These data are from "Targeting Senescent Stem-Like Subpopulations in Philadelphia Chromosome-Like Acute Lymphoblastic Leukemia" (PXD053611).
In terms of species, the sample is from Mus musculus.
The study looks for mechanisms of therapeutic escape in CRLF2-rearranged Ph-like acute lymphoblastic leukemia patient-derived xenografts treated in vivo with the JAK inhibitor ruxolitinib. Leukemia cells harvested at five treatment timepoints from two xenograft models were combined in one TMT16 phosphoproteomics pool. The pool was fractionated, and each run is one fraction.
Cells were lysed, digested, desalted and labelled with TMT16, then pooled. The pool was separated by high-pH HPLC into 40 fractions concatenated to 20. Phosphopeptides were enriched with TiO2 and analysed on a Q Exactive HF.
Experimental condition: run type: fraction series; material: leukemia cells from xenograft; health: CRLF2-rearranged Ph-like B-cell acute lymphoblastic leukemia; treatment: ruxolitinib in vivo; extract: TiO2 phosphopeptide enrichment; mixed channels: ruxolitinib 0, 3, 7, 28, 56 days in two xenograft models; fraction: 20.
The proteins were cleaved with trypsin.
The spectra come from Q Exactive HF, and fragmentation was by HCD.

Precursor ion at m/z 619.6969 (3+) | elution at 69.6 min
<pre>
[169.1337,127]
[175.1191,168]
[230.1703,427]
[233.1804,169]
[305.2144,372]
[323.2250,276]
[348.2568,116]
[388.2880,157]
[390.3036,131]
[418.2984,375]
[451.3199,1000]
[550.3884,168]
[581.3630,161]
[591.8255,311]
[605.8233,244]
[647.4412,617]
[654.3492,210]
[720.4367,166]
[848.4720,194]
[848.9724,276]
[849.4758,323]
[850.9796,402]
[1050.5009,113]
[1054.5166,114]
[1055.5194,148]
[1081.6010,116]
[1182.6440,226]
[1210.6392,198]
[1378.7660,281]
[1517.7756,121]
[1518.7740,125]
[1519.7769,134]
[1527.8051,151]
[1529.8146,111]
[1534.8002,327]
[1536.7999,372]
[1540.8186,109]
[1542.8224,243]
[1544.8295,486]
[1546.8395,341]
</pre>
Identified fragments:
305.21	whole tag
390.30	a1
418.30	b1
451.32	y1
550.39	y2
581.36	b2
605.82	b7 2+
647.44	y3
654.35	b8 2+
720.44	b3-NH3
849.48	b4-NH3
1081.60	b6
1182.64	a7
1210.64	b7
Proposed sequence: [TMTpro]-LYRETNEPVK[TMTpro]
How sure: secure
Could also be: n/a
Modified residues: a TMTpro tag on the N-terminus and a TMTpro tag on K10
Formula: C71[13C]14H139N17[15N]4O24
Mass error: +1.9 ppm
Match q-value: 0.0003
Taxon: Mus musculus
Measured neutral mass: 1856.069 Da